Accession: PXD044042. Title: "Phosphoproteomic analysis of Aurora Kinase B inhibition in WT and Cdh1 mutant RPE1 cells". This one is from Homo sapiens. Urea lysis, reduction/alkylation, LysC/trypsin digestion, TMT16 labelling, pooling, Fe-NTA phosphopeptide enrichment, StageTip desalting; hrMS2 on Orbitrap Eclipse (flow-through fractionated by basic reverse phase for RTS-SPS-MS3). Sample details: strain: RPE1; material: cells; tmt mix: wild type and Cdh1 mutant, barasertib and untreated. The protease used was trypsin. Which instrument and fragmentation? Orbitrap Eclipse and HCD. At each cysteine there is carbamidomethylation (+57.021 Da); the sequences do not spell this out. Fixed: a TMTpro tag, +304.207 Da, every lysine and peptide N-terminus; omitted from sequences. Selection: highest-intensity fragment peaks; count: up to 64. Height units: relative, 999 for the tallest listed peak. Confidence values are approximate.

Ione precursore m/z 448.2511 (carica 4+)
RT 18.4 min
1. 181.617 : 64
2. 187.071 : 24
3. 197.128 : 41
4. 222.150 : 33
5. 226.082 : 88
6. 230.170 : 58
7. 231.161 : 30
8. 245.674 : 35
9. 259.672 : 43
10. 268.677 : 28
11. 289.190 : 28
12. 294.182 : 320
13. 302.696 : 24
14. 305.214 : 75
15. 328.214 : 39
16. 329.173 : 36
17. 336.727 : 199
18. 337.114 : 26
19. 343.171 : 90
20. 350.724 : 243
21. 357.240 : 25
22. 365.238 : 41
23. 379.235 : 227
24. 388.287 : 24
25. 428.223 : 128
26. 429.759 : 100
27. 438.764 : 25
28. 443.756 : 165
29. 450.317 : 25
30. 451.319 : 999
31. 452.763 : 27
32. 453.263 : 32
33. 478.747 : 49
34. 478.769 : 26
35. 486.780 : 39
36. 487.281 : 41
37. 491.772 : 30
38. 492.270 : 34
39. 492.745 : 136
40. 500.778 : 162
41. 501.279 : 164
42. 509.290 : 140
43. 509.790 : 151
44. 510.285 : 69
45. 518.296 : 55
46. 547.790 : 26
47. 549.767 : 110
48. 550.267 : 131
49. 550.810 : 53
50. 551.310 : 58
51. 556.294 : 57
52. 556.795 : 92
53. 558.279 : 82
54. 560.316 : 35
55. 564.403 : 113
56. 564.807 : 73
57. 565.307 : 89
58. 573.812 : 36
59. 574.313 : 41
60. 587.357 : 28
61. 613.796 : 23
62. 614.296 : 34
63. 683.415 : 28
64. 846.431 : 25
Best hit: RGS[+79.9663]IGENQIK
Confidence: near certain
Chemical formula: C61[13C]14H131N18[15N]4O25P
Calculated monoisotopic mass: 1788.9744 Da
Precursor error: +0.5 ppm
Share of listed intensity explained: 58%
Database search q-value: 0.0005
Protein match: Isoform 4 of Caldesmon (CALD1, Q05682-4)
Residues: 200-209
Residues whose order the peaks leave open: I4-G5
Labelled peaks: 187.071 = internal GE | 231.161 = b1^2 | 259.672 = b2^2 | 294.182 = b3-H3PO4^2 | 305.214 = tag ion | 343.171 = b3^2 | 350.724 = b4-H3PO4^2 | 379.235 = b5-H3PO4^2 | 428.223 = b5^2 | 451.319 = y1 | 492.745 = b6^2 | 500.778 = b7-H3PO4^2 | 501.279 = b7-H3PO4^2 iso1 | 549.767 = b7^2 | 550.267 = b7^2 iso1 | 564.403 = y2 | 564.807 = b8-H3PO4^2 | 565.307 = b8-H3PO4^2 iso1 | 587.357 = b3-H3PO4 | 613.796 = b8^2 | 614.296 = b8^2 iso1